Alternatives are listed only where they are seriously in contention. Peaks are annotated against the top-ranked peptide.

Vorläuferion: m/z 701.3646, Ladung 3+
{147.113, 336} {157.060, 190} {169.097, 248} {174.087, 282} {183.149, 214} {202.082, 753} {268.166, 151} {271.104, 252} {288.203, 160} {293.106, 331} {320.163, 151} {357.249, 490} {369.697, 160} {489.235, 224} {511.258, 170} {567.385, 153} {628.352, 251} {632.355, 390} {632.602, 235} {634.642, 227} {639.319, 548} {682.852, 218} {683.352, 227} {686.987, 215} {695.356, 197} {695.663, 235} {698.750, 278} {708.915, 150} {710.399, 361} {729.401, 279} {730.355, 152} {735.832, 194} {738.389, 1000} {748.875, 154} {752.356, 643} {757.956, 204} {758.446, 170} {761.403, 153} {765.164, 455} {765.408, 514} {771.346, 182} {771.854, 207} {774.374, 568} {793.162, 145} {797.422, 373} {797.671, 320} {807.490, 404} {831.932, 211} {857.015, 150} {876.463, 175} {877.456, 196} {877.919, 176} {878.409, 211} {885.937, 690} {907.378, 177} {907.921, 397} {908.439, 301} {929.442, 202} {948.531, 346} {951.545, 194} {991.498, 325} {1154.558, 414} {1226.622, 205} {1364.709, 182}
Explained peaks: [(738.389, "b7"), (639.319, "b6"), (1154.558, "y9"), (948.531, "b9"), (147.113, "y1"), (991.498, "y8"), (729.401, "y6"), (628.352, "y5"), (683.352, "y11^2+ M+1"), (489.235, "int. PIYD"), (682.852, "y11^2+"), (1226.622, "b11"), (695.356, "prec-H2O^3+"), (1364.709, "y11"), (876.463, "y7"), (511.258, "b5"), (369.697, "b7^2+"), (320.163, "b6^2+")]
Ranked matches: {"[-17.0265]-QGRSVQVPIYDFTTHSRK": "99%"}
Modifications: cyclisation to pyroglutamate on the N-terminus; Molecular formula: C93H144N28O28; Explained intensity: 29%; Backbone bonds with an ion: 9 of 17; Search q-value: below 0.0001; Organism: Mus musculus; Neutral mass: 2101.072 Da

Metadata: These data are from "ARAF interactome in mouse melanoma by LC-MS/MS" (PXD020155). Sample from Mus musculus. The sample: strain: NRAS-mutated mouse melanoma cells; material: cultured melanoma cells; medium: HAM F-12 with 10% fetal bovine serum; extract: anti-ARAF immunoprecipitation, on-bead tryptic digest. For digestion, trypsin was used. These are HCD spectra acquired on Q Exactive HF-X.